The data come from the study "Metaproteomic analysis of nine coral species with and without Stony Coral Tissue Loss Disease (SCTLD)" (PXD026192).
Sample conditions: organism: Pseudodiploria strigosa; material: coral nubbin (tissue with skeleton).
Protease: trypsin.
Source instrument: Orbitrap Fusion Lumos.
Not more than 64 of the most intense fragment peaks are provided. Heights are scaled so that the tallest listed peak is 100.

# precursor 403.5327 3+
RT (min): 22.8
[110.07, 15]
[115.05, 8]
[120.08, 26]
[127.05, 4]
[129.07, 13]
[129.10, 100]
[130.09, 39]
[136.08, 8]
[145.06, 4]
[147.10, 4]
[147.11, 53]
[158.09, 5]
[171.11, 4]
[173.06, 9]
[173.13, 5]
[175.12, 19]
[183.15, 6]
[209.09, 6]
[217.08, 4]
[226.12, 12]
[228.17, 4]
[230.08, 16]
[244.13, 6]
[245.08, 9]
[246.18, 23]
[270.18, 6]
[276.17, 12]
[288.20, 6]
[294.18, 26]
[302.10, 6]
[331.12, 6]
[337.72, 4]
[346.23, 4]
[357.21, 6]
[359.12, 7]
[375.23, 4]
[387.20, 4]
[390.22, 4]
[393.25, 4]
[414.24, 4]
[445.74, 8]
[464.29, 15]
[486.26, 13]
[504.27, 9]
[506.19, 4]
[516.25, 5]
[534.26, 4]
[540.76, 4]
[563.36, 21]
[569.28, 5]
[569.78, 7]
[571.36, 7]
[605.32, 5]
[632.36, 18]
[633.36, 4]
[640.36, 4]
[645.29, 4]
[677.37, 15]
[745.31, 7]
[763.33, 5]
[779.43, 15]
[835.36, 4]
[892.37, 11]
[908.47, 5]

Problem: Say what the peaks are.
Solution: 147.11 y(1); 246.18 y(2); 375.23 y(3); 504.27 y(4); 632.36 y(5); 779.43 y(6); 390.22 y(6)(2+); 908.47 y(7); 540.76 y(9)(2+); 569.28 y(10)(2+); 129.07 b(2); 129.10 y(1)-H2O; 130.09 y(1)-NH3; 228.17 y(2)-H2O; 357.21 y(3)-H2O; 486.26 y(4)-H2O; 445.74 y(7)-H2O(2+); 158.09 a(3); 230.08 GGD internal; 302.10 GDE internal; 359.12 GGDE internal; 534.26 EFKE internal; 120.08 Imm-F; 569.78 y(10)(2+) isotope

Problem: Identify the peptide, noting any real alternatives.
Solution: AGGDEFKEEVK - 99%

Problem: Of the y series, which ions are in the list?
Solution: y1, y2, y3, y4, y5, y6, y7, y9 and y10.